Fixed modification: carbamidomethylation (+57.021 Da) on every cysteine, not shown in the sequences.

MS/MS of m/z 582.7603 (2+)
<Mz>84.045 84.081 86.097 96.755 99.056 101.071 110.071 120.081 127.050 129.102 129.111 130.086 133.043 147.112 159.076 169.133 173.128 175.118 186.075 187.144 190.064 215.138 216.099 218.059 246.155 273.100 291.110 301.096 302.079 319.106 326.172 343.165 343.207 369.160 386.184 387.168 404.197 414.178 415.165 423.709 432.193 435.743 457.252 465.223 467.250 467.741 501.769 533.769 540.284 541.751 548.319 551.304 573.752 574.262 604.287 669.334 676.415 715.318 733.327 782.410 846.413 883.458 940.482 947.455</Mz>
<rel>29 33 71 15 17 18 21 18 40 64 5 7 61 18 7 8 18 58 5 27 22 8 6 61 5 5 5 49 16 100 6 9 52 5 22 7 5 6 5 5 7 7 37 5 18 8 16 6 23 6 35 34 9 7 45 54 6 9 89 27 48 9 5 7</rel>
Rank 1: CGTLEM(+15.99)NPAR
Chance of being right: 0.99
Close rivals: none
Modified residues: oxidation on M6
Elemental formula: C45H77N15O17S2
Mass error: -0.2 ppm
Matched intensity: 65%
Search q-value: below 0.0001
Protein match: UTP--glucose-1-phosphate uridylyltransferase (TRIADDRAFT_32175, B3SAK4)
Observed mass: 1163.506 Da
Peaks accounted for: 175.118 -> y1; 246.155 -> y2; 343.207 -> y3; 457.252 -> y4; 604.287 -> y5; 733.327 -> y6; 846.413 -> y7; 423.709 -> y7++; 947.455 -> y8; 218.059 -> b2; 319.106 -> b3; 432.193 -> b4; 540.284 -> y5-CH4SO; 669.334 -> y6-CH4SO; 715.318 -> y6-H2O; 782.410 -> y7-CH4SO; 883.458 -> y8-CH4SO; 465.223 -> y8-H2O++; 940.482 -> y9-CH4SO; 301.096 -> b3-H2O; 414.178 -> b4-H2O; 133.043 -> a1; 190.064 -> a2; 291.110 -> a3; 404.197 -> a4; 573.752 -> precursor-H2O++; 159.076 -> int(GT); 187.144 -> int(TL-CO); 215.138 -> int(TL); 84.045 -> E-H2O immonium; 86.097 -> L/I immonium

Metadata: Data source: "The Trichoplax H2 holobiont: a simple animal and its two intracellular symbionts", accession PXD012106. Taxon: Trichoplax sp. H2. Sample details: material: whole animals. enzyme=trypsin. Mass spectrometer: Q Exactive. Fragmentation method: HCD.